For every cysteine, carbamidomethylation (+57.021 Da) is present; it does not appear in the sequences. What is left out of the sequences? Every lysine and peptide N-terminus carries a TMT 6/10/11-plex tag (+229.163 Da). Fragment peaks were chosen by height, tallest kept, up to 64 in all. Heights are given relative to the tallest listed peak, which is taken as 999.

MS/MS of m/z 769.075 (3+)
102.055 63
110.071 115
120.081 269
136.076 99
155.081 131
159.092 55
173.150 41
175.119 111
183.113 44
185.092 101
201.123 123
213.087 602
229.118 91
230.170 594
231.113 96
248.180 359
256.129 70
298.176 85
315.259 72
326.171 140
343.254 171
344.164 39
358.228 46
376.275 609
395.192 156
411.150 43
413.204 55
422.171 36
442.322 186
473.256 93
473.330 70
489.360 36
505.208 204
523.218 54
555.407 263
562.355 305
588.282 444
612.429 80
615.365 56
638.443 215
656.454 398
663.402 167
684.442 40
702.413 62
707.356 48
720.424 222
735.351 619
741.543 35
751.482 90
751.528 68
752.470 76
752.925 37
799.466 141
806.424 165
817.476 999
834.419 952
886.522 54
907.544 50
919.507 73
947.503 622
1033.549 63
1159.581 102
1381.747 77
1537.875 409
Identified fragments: imm. E at 102.055; imm. F at 120.081; internal PG at 155.081; imm. W at 159.092; internal IS-H2O at 183.113; internal PD-CO at 185.092; internal IS at 201.123; internal PD at 213.087; internal DI at 229.118; tag ion at 230.170; internal PGT at 256.129; internal IPD at 326.171; b1 at 358.228; y1 at 376.275; internal PDIS at 413.204; b2 at 473.256; y2 at 562.355; b3 at 588.282; y3 at 663.402; y4-H2O at 702.413; a4 at 707.356; y4 at 720.424; b4 at 735.351; y5-H2O at 799.466; a5 at 806.424; y5 at 817.476; b5 at 834.419; a6 at 919.507; b6 at 947.503; y7 at 1033.549; b8 at 1159.581
Best hit: QDDFVIPDISEPGTWK
Reliability: very high
Calculated mass: 2304.2044 Da; Bond coverage: 13 of 15; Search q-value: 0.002; Precursor neutral mass: 2304.203 Da; Cleavage: one end was not made by the enzyme; Order not shown by the fragments: P7-D8, S10-E11

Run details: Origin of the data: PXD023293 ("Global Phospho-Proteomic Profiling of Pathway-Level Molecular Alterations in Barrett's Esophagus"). The analysed material came from Homo sapiens. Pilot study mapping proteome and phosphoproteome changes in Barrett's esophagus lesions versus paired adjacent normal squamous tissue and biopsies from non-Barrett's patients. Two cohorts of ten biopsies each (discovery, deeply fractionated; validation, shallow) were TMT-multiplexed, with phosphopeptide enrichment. Conditions of this sample: material: esophageal biopsy; multiplexed: Barrett's esophagus, paired adjacent normal and non-Barrett's control biopsies. Digestion was done with trypsin. Which instrument? Q Exactive HF-X. Note that fragments of known charge are reported as if singly charged.